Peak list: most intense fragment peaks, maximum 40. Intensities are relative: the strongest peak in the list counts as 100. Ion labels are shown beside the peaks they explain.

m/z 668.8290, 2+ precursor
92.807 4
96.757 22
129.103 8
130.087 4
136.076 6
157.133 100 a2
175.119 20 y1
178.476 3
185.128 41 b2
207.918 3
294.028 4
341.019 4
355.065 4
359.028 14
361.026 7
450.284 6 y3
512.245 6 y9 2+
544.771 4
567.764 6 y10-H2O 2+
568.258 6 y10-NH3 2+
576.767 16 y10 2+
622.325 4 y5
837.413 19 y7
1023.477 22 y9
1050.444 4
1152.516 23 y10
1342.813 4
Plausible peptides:
- AIEGETNGDFKR | 99%
Modifications: none
Formula: C56H89N17O21
Mass error: +1.2 ppm
From protein: Annexin (TRIADDRAFT_57118, B3S0N9)
Location: 303-314
Measured neutral mass: 1335.643 Da
Stretches of unproven order: A1-I2, G4-E5, T6-N7, G8-D9, F10-K11

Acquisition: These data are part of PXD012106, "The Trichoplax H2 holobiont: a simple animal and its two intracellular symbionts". Sample from Trichoplax sp. H2. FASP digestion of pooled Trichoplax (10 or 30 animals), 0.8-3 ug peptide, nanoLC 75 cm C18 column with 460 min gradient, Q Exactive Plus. The sample: material: whole animals. Enzyme used for proteolysis: trypsin. Fragmentation used: HCD.